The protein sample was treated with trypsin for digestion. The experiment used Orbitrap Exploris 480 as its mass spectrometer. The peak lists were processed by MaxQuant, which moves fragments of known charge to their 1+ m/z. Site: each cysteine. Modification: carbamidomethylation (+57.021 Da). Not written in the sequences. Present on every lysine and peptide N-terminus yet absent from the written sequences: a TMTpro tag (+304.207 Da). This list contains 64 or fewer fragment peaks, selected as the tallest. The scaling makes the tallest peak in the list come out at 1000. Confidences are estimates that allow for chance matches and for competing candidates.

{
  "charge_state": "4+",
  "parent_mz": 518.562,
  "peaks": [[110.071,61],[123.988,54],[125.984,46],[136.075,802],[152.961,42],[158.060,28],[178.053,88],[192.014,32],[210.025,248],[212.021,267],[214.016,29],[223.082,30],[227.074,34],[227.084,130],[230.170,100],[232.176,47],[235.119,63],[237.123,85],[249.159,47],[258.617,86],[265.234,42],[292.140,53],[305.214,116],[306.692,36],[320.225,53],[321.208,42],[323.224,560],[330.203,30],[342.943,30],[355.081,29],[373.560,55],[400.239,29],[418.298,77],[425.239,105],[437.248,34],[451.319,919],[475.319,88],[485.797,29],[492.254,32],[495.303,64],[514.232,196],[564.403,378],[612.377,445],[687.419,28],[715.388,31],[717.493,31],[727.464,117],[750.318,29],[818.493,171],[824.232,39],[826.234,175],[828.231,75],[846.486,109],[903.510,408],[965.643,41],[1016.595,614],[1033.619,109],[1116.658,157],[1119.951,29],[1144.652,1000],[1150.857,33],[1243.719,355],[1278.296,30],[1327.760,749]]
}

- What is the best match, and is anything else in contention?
  IGHPHGLQVTYLK
Certainty: almost certain
Not ruled out: none in contention

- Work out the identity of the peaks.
  451.32: y1+
564.40: y2+
727.46: y3+
418.30: b1+
475.32: b2+
612.38: b3+
306.69: b3++
846.49: b5+
903.51: b6+
1016.60: b7+
1144.65: b8+
1243.72: b9+
818.49: a5+
1116.66: a8+
235.12: int(HP)
292.14: int(GHP)
110.07: Imm-H
136.08: Imm-Y
305.21: tag ion

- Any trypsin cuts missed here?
  It has none.

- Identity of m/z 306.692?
  m/z: 306.692 | Ion: b3++ | Description: the first 3 residues (IGH), charge 2+